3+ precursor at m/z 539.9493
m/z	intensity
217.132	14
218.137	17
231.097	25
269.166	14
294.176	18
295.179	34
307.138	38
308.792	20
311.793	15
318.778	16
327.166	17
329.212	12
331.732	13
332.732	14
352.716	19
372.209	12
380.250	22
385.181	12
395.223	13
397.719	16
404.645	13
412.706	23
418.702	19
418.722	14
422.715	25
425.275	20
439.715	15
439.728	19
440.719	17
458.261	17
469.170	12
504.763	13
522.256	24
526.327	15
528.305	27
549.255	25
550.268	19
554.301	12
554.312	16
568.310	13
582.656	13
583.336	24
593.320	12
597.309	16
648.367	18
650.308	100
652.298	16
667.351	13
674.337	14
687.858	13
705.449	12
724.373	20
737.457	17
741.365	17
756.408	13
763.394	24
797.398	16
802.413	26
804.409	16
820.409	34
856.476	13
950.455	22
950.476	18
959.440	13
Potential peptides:
  IMPTLLEGLTELC(+57.02)K, low
Assignments:
307.14 → y2
650.31 → y5
763.39 → y6
802.41 → y7-H2O
820.41 → y7

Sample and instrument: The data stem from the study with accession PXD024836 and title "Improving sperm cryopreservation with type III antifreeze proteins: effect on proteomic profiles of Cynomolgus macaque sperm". The sample: organism: Macaca fascicularis; material: sperm. Protein digestion was performed with trypsin. What were the spectra measured on? timsTOF Pro.